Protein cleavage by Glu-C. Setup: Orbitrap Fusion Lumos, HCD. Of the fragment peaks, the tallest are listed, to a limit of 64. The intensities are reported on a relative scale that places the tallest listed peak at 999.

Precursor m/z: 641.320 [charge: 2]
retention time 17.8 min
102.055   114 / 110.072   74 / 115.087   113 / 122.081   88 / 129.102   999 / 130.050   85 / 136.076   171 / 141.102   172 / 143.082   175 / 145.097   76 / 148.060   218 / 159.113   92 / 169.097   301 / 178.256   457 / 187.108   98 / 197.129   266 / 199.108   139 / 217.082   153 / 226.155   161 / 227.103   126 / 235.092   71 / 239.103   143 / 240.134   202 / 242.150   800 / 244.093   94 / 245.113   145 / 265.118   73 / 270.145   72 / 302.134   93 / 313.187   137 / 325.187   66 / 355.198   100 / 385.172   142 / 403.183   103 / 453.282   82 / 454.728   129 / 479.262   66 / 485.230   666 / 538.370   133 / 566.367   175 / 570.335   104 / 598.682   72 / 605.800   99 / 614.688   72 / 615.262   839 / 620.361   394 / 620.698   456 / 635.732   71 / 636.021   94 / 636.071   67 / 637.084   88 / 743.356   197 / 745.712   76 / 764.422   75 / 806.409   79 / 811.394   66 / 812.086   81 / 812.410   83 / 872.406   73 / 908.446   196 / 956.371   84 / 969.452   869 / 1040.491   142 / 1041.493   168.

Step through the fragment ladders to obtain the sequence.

The precursor ion at m/z 641.320 carries charge 2+, so its neutral mass is 1280.625 Da.

y series, C-terminal residue first, counted from water plus a proton (19.018):
y1 148.060: +129.042 = E
y? 615.262: +467.202 = an unassigned stretch
y? 743.356: +128.094 = K
y? 872.406: +129.050 = E
y? 969.452: +97.046 = P
y? 1040.491: +71.039 = A
Mass difference, last y ion to MH+: 241.14 = a gap consistent with L/I + Q

The b-ion series, read from the N-terminus, with a start of 1.007 (one proton):
b2 143.082: +142.075 = perhaps A + A
b3 242.150: +99.068 = V
b4 313.187: +71.037 = A

What the steps support is [gap 142.075]VAPEK[gap 467.202]E; they leave the rest open.

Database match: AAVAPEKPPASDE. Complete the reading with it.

- AA: calculated 142.074, observed 142.075
- PPASD: calculated 467.202, observed 467.202
Whole peptide: calculated 1280.625 Da, measured 1280.625.

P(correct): 0.98
Assignments: 148.060 (y1), 615.262 (y6), 743.356 (y7), 872.406 (y8), 969.452 (y9), 485.230 (y9²⁺), 1040.491 (y10), 605.800 (y12²⁺), 143.082 (b2), 242.150 (b3), 313.187 (b4), 130.050 (y1-H2O), 325.187 (b7-H2O²⁺), 115.087 (a2), 355.198 (internal PEK), 102.055 (E immonium), 1041.493 (y10 M+1)